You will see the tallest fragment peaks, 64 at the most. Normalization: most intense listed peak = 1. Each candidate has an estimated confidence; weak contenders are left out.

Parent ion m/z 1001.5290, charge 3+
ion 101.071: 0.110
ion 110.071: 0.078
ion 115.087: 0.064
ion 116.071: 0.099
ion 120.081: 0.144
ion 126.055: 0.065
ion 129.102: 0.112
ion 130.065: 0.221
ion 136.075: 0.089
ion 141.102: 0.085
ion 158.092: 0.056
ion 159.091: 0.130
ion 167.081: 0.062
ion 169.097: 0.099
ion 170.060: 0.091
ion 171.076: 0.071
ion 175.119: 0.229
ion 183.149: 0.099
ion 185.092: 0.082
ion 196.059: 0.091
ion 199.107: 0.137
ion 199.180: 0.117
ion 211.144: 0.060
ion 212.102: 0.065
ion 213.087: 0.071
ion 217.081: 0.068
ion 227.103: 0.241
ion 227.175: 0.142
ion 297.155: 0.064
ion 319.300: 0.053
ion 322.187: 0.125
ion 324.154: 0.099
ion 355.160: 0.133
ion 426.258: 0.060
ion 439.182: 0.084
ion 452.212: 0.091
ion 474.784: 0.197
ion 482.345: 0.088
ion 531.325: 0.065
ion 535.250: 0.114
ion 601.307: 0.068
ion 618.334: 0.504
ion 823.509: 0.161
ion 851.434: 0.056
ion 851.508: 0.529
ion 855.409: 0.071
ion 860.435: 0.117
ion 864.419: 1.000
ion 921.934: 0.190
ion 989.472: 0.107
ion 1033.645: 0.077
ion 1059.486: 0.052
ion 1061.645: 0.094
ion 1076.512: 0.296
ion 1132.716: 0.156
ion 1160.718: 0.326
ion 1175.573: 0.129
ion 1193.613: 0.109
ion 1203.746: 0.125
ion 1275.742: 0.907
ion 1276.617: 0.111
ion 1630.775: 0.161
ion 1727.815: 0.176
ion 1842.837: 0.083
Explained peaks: 175.119 is y1 +R, 322.187 is y2 +F, 618.334 is y5 +PAQ, 860.435 is y7 +NQ, 989.472 is y8 +E, 1076.512 is y9 +S, 1175.573 is y10 +V, 1276.617 is y11 +T, 1630.775 is y14 +PEQ, 1727.815 is y15 +P, 864.419 is y15(2+), 1842.837 is y16 +D, 921.934 is y16(2+), 227.175 is b2 +LI, 482.345 is b4 +VR, 851.508 is b8, 426.258 is b8(2+), 474.784 is b9(2+) +P, 1061.645 is b10 +L, 531.325 is b10(2+), 1160.718 is b11 +V, 1275.742 is b12 +D, 158.092 is y1-NH3, 601.307 is y5-NH3, 1059.486 is y9-NH3, 855.409 is y15-H2O(2+), 199.180 is a2, 823.509 is a8, 1033.645 is a10, 1132.716 is a11, 141.102 is int PA-CO, 169.097 is int PA, 183.149 is int PL-CO, 185.092 is int DP-CO, 199.107 is int PE-CO, 211.144 is int PL, 212.102 is int NP, 213.087 is int DP, 217.081 is int SE, 227.103 is int PE, 297.155 is int QPA, 324.154 is int PPE, 355.160 is int PEQ, 439.182 is int DPPE, 452.212 is int PPEQ, 101.071 is immonium Q, 120.081 is immonium F
Candidates:
  LIVRPASNPLVDPPEQTVSENQPAQFR	confident
Elemental formula: C132H212N38O42
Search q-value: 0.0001

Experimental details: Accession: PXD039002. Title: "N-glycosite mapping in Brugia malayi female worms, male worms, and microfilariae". Sampled organism(s): Brugia malayi. Experimental condition: material: whole worms; time: adult male; treatment: PNGase F deglycosylation in 18O water; extract: total tryptic peptides (no enrichment). Proteins were digested with trypsin. The experiment used Q Exactive as its mass spectrometer.